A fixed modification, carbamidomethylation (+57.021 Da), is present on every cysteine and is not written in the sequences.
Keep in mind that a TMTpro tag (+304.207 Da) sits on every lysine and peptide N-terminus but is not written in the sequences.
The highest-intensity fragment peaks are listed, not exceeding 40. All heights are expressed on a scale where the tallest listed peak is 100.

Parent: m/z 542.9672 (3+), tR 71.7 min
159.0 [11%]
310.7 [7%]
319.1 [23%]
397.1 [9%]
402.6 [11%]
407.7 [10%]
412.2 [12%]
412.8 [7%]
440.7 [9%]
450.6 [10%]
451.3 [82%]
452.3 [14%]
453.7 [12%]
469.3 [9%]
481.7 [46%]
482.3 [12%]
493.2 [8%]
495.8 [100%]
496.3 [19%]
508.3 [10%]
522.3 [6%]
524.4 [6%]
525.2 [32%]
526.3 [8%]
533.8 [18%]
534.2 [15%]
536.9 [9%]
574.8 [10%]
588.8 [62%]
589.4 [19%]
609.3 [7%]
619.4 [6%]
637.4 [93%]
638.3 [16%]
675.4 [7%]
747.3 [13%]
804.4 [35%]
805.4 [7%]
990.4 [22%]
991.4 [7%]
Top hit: QDAQGWWK
Match confidence: confident, 99%
PTMs: only the fixed ones
Molecular formula: C63[13C]14H113N15[15N]4O19
Error: -0.8 ppm
Intensity explained: 63%
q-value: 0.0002
Source protein: Squalene--hopene cyclase (KY5_7137, A0A291QL30)
Location: 51-58
Species: Streptomyces formicae
Fragment matches:
159.0 [11%] (Imm-W)
310.7 [7%] (n/a)
319.1 [23%] (y2++)
397.1 [9%] (n/a)
402.6 [11%] (b5++)
407.7 [10%] (n/a)
412.2 [12%] (y3++)
412.8 [7%] (n/a)
440.7 [9%] (y4++)
450.6 [10%] (n/a)
451.3 [82%] (y1+)
452.3 [14%] (y1+ isotope)
453.7 [12%] (n/a)
469.3 [9%] (n/a)
481.7 [46%] (n/a)
482.3 [12%] (n/a)
493.2 [8%] (n/a)
495.8 [100%] (b6++)
496.3 [19%] (n/a)
508.3 [10%] (n/a)
522.3 [6%] (n/a)
524.4 [6%] (n/a)
525.2 [32%] (n/a)
526.3 [8%] (n/a)
533.8 [18%] (n/a)
534.2 [15%] (n/a)
536.9 [9%] (prec-H2O+++)
574.8 [10%] (n/a)
588.8 [62%] (b7++)
589.4 [19%] (n/a)
609.3 [7%] (n/a)
619.4 [6%] (n/a)
637.4 [93%] (y2+)
638.3 [16%] (y2+ isotope)
675.4 [7%] (n/a)
747.3 [13%] (b4+)
804.4 [35%] (b5+)
805.4 [7%] (n/a)
990.4 [22%] (b6+)
991.4 [7%] (b6+ isotope)

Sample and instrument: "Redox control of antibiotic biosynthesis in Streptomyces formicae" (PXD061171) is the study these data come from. This one is from Streptomyces formicae. Recorded for this sample: material: whole-cell biomass; medium: SFM agar; time: 5 days growth. The peptides result from digestion with trypsin. Instrument and fragmentation method: Orbitrap Eclipse, CID. Expect fragment mass errors of up to 0.5 m/z.